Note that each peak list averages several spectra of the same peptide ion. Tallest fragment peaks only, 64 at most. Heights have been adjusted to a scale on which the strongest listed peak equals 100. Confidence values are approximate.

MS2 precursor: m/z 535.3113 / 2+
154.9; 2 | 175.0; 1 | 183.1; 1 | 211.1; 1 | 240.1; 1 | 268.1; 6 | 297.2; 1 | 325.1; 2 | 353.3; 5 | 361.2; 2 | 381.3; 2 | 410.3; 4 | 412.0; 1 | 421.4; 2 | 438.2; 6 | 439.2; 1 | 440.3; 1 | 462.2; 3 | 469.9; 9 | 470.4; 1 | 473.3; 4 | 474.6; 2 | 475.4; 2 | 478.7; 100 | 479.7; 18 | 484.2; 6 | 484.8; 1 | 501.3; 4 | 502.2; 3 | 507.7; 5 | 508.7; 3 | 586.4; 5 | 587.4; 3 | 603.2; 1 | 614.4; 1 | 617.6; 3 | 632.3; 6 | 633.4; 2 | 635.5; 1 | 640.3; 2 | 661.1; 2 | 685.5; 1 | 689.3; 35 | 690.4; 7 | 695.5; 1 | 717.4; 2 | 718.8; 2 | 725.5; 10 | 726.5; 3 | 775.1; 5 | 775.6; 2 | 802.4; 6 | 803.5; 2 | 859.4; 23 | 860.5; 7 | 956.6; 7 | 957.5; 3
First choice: IPGLGLGTWR
Posterior probability: 0.99
Alternative assignments: none
Mods: none
Molecular formula: C50H80N14O12
Theoretical neutral mass: 1068.6080 Da
Source protein: Uncharacterized oxidoreductase C26F1.07 (SPAC26F1.07, Q10494)
Protein's organism: Schizosaccharomyces pombe
Fragment assignments: 478.7 = y9++ | 689.3 = y6 | 859.4 = y8 | 469.9 = y9-H2O++ | 860.5 = y8 M+1 | 956.6 = y9 | 690.4 = y6 M+1 | 632.3 = y5 | 802.4 = y7 | 268.1 = b3 | 438.2 = b5 | 353.3 = a4 | 410.3 = a5 | 462.2 = y3 | 957.5 = y9 M+1 | 803.5 = y7 M+1 | 361.2 = y2 | 633.4 = y5 M+1 | 439.2 = b5 M+1

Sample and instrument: The biological source of the sample is Schizosaccharomyces pombe. MS/MS fragmentation: CID. Fragments were measured at unit resolution, so match them within 0.5 m/z.